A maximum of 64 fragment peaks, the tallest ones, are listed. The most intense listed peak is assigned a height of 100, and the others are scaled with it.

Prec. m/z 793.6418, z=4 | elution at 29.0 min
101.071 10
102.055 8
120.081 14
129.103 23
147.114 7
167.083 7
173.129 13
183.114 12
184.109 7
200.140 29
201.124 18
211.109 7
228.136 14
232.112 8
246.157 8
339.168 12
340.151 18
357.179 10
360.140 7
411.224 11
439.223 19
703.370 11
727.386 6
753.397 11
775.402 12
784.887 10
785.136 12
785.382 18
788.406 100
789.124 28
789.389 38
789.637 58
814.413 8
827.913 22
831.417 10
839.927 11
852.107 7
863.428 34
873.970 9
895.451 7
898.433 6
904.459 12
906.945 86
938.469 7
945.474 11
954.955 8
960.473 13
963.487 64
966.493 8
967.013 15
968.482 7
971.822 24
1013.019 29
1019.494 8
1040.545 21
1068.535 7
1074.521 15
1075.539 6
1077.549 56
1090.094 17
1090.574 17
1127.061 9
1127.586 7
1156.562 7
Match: QMTEEIKTFQQEESFLKENQSQIEAR
Certainty: 90%
Other candidates: none close
Modified residues: none
Molecular formula: C135H215N37O49S
Calculated mass: 3170.5190 Da
Mass error: +6.0 ppm
Bonds covered: 10 of 25
Protein match: Nuclease SbcCD subunit C (DEACI_0396, A0A8S0VVR2)
Residues: 948-973
Organism: Acididesulfobacillus acetoxydans
Measured neutral mass: 3170.538 Da
Order not fixed by the main ion series: Q1-K7, T8-Q10, S14-K17, S21-E24, A25-R26
Fragment annotation:
101.071 10 a1
102.055 8 Imm-E
120.081 14 Imm-F
129.103 23 ?
147.114 7 ?
167.083 7 ?
173.129 13 ?
183.114 12 ?
184.109 7 ?
200.140 29 ?
201.124 18 ?
211.109 7 ?
228.136 14 ?
232.112 8 a2
246.157 8 y2
339.168 12 ?
340.151 18 ?
357.179 10 ?
360.140 7 ?
411.224 11 ?
439.223 19 ?
703.370 11 y6
727.386 6 ?
753.397 11 ?
775.402 12 y13²⁺
784.887 10 ?
785.136 12 ?
785.382 18 ?
788.406 100 ?
789.124 28 precursor-H2O⁴⁺
789.389 38 precursor-NH3⁴⁺
789.637 58 precursor-NH3⁴⁺+i
814.413 8 y7-NH3
827.913 22 ?
831.417 10 y7
839.927 11 y14²⁺
852.107 7 ?
863.428 34 ?
873.970 9 ?
895.451 7 y15-H2O²⁺
898.433 6 ?
904.459 12 y15²⁺
906.945 86 ?
938.469 7 ?
945.474 11 y8
954.955 8 ?
960.473 13 ?
963.487 64 ?
966.493 8 ?
967.013 15 ?
968.482 7 y16²⁺
971.822 24 ?
1013.019 29 ?
1019.494 8 ?
1040.545 21 ?
1068.535 7 ?
1074.521 15 y9
1075.539 6 ?
1077.549 56 ?
1090.094 17 ?
1090.574 17 ?
1127.061 9 ?
1127.586 7 ?
1156.562 7 y19²⁺

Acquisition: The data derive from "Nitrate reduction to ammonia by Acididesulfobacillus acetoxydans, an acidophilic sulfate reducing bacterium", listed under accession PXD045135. The sample material stems from Acididesulfobacillus acetoxydans. Acididesulfobacillus acetoxydans, an acidophilic sulfate reducer, was grown with nitrate or sulfate as electron acceptor to find enzymes of dissimilatory nitrate reduction to ammonium. Comparative proteomics of four biological replicates per condition was performed. The sample: strain: DSM 29876; material: cells; medium: anoxic basal medium with glycerol and yeast extract; time: mid-exponential phase; treatment: nitrate as electron acceptor (20 mM nitrate). The protease here was trypsin. The measurements used Orbitrap Exploris 480 as the mass spectrometer and HCD for fragmentation.